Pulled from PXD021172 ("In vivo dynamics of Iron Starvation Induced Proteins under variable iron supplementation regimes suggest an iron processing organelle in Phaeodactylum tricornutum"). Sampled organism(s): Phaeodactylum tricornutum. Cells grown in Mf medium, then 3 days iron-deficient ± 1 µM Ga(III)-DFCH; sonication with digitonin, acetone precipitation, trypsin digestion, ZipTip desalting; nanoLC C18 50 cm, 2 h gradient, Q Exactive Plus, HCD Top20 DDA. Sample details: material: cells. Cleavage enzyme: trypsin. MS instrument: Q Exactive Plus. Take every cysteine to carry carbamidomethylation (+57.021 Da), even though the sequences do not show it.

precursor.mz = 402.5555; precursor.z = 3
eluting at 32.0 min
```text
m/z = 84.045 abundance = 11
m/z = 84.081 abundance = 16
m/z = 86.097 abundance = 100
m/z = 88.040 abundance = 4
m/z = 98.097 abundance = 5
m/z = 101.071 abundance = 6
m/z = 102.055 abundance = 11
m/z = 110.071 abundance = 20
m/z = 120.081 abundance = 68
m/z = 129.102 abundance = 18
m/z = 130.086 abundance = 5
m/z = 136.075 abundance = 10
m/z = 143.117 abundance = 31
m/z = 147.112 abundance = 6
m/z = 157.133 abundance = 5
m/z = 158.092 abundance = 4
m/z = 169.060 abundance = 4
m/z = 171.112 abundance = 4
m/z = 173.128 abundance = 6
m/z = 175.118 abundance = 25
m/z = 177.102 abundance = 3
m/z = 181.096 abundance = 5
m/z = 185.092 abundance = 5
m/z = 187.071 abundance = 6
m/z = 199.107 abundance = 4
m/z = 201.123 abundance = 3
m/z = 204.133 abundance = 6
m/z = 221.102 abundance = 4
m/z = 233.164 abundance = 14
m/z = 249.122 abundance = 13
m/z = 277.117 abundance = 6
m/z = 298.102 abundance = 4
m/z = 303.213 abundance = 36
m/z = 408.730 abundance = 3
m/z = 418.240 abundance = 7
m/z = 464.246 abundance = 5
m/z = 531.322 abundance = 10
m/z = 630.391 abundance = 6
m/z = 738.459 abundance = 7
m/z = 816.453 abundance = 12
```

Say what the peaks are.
{"175.118": "y1+ +R", "303.213": "y2+ +K", "418.240": "y3+ +D", "531.322": "y4+ +L", "630.391": "y5+ +V", "816.453": "y7+ +GE", "408.730": "y7++", "158.092": "y1-NH3+", "464.246": "y8-H2O++", "233.164": "a2+", "169.060": "int EG-H2O", "187.071": "int EG", "249.122": "int FE-CO", "277.117": "int FE", "84.045": "E-H2O immonium", "84.081": "K-NH3 immonium", "86.097": "L/I immonium", "88.040": "D immonium", "102.055": "E immonium", "120.081": "F immonium"}

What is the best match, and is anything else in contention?
LFEGEVLDKR
Certainty: high